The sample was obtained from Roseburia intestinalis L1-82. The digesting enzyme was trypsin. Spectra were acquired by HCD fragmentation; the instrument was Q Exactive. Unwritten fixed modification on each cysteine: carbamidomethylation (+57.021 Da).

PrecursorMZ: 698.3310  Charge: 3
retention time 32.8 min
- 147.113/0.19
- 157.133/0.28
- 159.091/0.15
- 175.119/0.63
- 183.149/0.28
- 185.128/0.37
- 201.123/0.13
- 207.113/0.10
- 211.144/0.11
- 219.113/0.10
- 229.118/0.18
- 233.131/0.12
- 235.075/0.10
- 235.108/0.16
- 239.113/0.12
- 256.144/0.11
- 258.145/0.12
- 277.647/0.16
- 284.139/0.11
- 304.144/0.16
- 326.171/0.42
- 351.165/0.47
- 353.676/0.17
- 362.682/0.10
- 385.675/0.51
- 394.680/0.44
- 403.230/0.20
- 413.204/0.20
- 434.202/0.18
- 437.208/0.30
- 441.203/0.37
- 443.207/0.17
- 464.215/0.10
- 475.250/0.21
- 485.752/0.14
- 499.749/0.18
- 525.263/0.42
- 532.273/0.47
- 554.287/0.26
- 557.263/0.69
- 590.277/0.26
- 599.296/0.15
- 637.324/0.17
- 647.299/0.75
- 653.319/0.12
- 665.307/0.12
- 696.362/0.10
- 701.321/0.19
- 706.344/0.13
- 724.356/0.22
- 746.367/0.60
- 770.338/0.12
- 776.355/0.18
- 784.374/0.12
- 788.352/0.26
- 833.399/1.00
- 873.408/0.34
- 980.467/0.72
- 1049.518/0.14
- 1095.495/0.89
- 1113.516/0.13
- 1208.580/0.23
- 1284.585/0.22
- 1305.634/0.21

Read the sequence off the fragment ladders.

The uncharged mass of the precursor at m/z 698.3310 (3+) is 2091.971 Da.

y series, C-terminal end first, starting from the mass of water plus a proton (19.018):
y1 175.119: +156.101 = R
y3 403.230: +228.111 = perhaps D + L/I, or E + V, or M + P (order unknown)
y4 532.273: +129.043 = E
y5 647.299: +115.026 = D
y6 746.367: +99.068 = V
y7 833.399: +87.032 = S
y8 980.467: +147.068 = F
y9 1095.495: +115.028 = D
y10 1208.580: +113.085 = L/I
y11 1305.634: +97.054 = P
MH+ - last y ion: 787.34 = a gap (residues unknown)

b ladder (N-terminus first), start = proton (1.007):
b2 304.144: +303.137 = perhaps M(+15.99) + R (order unknown)
b3 441.203: +137.059 = H
b4 554.287: +113.084 = L/I
b5 701.321: +147.034 = M(+15.99)
b6 788.352: +87.031 = S
b(n) 1113.516: +325.164 = a gap (residues unknown)

These singly charged ions give only part of the sequence: {303.137}HLM[+15.9949]SPLDFSVDE{228.111}R. L stands for leucine or isoleucine, which have the same mass.

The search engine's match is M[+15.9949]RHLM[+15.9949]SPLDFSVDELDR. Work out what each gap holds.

The gap of 303.137 is M[+15.9949]R, calculated 303.137.
The gap of 228.111 is LD, calculated 228.111.
Calculated mass 2091.972 Da; observed 2091.971 Da.

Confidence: very high, 99%
Matched peaks: 175.119 is y1; 183.149 is internal PL-CO; 201.123 is internal LD-CO; 207.113 is internal FS-CO; 211.144 is internal PL; 229.118 is internal LD; 235.075 is internal M[+15.9949]S; 235.108 is internal FS; 277.647 is b4++; 304.144 is b2; 326.171 is internal PLD; 351.165 is b5++; 385.675 is b6-H2O++; 394.680 is b6++; 403.230 is y3; 413.204 is a3; 434.202 is b7-H2O++; 441.203 is b3; 443.207 is b7++; 499.749 is b8++; 532.273 is y4; 554.287 is b4; 557.263 is b9++; 637.324 is b5-CH4SO; 647.299 is y5; 653.319 is y11++; 665.307 is b11-H2O++; 701.321 is b5; 724.356 is b6-CH4SO; 746.367 is y6; 770.338 is b6-H2O; 788.352 is b6; 833.399 is y7; 980.467 is y8; 1049.518 is b9-CH4SO; 1095.495 is y9; 1113.516 is b9; 1208.580 is y10; 1305.634 is y11